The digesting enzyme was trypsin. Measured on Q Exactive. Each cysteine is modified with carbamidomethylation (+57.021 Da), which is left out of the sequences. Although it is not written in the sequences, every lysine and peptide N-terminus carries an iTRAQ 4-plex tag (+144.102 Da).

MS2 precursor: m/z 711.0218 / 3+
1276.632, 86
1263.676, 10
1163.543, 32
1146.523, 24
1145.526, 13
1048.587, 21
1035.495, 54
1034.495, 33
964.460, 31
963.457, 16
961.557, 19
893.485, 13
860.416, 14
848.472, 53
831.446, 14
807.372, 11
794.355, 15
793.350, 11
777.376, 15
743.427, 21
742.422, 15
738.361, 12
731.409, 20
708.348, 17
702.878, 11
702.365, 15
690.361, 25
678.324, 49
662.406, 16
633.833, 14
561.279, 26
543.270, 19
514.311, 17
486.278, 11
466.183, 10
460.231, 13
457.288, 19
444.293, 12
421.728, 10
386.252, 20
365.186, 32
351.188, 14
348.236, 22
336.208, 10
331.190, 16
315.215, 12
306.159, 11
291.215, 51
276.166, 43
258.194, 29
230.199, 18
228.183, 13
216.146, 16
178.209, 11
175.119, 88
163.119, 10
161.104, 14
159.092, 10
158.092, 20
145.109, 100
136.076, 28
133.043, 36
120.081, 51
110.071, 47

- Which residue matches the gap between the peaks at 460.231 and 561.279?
  The match is threonine (T): gap 101.048, residue mass 101.048.

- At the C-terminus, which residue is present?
  Residue: arginine (R).

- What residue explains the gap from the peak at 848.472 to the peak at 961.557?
  That is a gap of 113.085, so it matches leucine or isoleucine (L/I) (residue mass 113.084).

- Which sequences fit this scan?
  WETFCTNSLGETNKR [confident, 99%]

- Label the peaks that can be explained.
  y1 = 175.119 | y4 = 662.406 | y6 = 848.472 | y7 = 961.557 | y8 = 1048.587 | y10 = 1263.676 | b1 = 331.190 | b2 = 460.231 | b3 = 561.279 | b4 = 708.348 | y1-NH3 = 158.092 | y6-NH3 = 831.446 | y12-NH3^2 = 777.376 | b3-H2O = 543.270 | immonium F = 120.081 | immonium C(cam) = 133.043 | immonium W = 159.092 | cleaved tag = 145.109

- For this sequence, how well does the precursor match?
  That is an error of +1.3 ppm, since the calculated m/z is 711.0209.

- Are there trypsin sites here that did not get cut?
  Missed cleavage count: 1; located after K14.

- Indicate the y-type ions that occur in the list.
  y1, y4, y6, y7, y8 and y10.